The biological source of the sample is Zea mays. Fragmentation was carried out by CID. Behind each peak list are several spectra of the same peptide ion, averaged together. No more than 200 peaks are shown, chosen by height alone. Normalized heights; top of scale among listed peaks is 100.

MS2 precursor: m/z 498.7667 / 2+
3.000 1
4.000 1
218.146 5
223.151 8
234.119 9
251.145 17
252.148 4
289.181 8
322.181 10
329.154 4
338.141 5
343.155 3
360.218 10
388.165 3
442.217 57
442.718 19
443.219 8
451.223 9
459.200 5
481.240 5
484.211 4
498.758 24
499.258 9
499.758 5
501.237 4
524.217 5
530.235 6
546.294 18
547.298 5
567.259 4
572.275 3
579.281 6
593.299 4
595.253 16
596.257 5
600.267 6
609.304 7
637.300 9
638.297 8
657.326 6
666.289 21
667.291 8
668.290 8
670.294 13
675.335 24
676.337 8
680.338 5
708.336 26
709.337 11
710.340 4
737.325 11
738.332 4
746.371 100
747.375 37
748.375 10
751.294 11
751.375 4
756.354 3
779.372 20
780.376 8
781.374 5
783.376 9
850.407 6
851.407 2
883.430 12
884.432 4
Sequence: LHAEWAAAK
Certainty: 99%
Share of listed intensity explained: 75%
Stretches of unproven order: none
Fragment assignments:
m/z 218.15: y(2)
m/z 223.15: a(2)
m/z 251.15: b(2)
m/z 252.15: b(2) iso1
m/z 289.18: y(3)
m/z 322.18: b(3)
m/z 329.15: internal-WAA
m/z 338.14: internal-HAE
m/z 360.22: y(4)
m/z 442.22: y(8)^2+
m/z 442.72: y(8)^2+ iso1
m/z 443.22: y(8)^2+ iso2
m/z 451.22: b(4)
m/z 498.76: precursor^2+
m/z 499.26: precursor^2+ iso1
m/z 499.76: precursor^2+ iso2
m/z 524.22: internal-HAEW
m/z 546.29: y(5)
m/z 547.30: y(5) iso1
m/z 609.30: a(5)
m/z 637.30: b(5)
m/z 657.33: y(6)-18
m/z 675.34: y(6)
m/z 676.34: y(6) iso1
m/z 680.34: a(6)
m/z 708.34: b(6)
m/z 709.34: b(6) iso1
m/z 710.34: b(6) iso2
m/z 746.37: y(7)
m/z 747.38: y(7) iso1
m/z 748.38: y(7) iso2
m/z 751.38: a(7)
m/z 779.37: b(7)
m/z 780.38: b(7) iso1
m/z 781.37: b(7) iso2
m/z 850.41: b(8)
m/z 851.41: b(8) iso1
m/z 883.43: y(8)
m/z 884.43: y(8) iso1